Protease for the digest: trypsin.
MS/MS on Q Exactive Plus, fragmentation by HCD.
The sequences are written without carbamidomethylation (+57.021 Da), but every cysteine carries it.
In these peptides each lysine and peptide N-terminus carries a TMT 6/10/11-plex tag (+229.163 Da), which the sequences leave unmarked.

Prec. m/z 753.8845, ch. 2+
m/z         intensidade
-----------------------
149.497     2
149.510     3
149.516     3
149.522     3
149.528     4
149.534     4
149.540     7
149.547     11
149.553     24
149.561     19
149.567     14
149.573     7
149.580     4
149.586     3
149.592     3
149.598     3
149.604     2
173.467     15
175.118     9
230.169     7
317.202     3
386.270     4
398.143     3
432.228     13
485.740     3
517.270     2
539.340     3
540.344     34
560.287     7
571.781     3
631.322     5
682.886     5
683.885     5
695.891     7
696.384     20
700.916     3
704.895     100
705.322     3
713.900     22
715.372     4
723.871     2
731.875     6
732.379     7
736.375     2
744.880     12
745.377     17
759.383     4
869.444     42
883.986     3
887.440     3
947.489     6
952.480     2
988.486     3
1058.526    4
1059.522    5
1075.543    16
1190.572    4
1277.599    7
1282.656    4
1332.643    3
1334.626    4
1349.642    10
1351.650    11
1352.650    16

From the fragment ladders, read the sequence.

The precursor ion (m/z 753.8845, charge 2+) has a neutral mass of 1505.754 Da.

From a start of water plus a proton (19.018), the y ions read from the C-terminal end:
y1 175.118: +156.100 = R
y? 947.489: +772.371 = a gap, left open
y? 1075.543: +128.054 = Q
y? 1190.572: +115.029 = D
The whole peptide (MH+) lies 316.19 above the last y ion, matching S with the terminal +229.16

b ladder, starting at 1.007 for a proton, read from the N-terminus:
b1 317.202: +316.195 = S with the terminal +229.16
b2 432.228: +115.026 = D
b3 560.287: +128.059 = Q
b4 631.322: +71.035 = A
b5 759.383: +128.061 = Q
b6 887.440: +128.057 = Q
b7 988.486: +101.046 = T
b8 1059.522: +71.036 = A
b? 1332.643: +273.121 = a gap consistent with C(+57.02) + L/I, or S + W
How far from the last b ion to MH+ minus water? 156.11 = R

From these steps alone: SDQAQQTA[273.121 Da]R.

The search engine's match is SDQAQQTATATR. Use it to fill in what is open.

273.121 Da is TAT, whose residues add up to 273.132.
Peptide mass: 1505.764 Da (calculated).

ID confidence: 0.99
Fragment annotation: 175.118 y1; 230.169 tag ion; 317.202 b1; 432.228 b2; 560.287 b3; 631.322 b4; 744.880 prec-H2O^2; 745.377 prec-NH3^2; 759.383 b5; 887.440 b6; 947.489 y9; 988.486 b7; 1058.526 y10-NH3; 1059.522 b8; 1075.543 y10; 1190.572 y11; 1332.643 b11